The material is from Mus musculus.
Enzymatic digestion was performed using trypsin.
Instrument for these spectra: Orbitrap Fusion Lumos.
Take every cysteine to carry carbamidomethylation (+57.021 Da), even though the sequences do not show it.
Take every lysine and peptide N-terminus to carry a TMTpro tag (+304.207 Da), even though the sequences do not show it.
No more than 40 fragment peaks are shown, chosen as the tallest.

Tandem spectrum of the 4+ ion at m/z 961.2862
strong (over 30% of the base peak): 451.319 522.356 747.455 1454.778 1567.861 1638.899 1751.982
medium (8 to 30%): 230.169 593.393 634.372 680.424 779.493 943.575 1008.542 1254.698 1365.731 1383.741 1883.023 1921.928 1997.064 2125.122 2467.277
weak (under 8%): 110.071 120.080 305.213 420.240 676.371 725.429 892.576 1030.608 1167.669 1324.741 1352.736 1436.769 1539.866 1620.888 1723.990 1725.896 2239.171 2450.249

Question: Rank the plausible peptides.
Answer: {"DTLLPVSHSEALALMNQNLDLLEGAIVSAAK": "99%"}

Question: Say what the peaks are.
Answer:
451.32 y1
522.36 y2
593.39 y3
680.42 y4
779.49 y5
892.58 y6
420.24 b1
634.37 b3
747.46 b4
943.58 b6
1030.61 b7
1167.67 b8
1254.70 b9
1383.74 b10
1454.78 b11
1567.86 b12
1638.90 b13
1751.98 b14
1883.02 b15
1997.06 b16
2125.12 b17
2239.17 b18
2467.28 b20
1365.73 b10-H2O
1436.77 b11-H2O
1620.89 b13-H2O
2450.25 b20-NH3
1539.87 a12
1723.99 a14
110.07 imm. H
305.21 intact tag

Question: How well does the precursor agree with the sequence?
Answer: Computed m/z 961.2862, giving 0.0 ppm error.

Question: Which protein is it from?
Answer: Pantetheinase (Vnn1, Q9Z0K8), residues 41 to 71.

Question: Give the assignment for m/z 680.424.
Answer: m/z 680.424, ion y4, the last 4 residues (SAAK), charge 1+.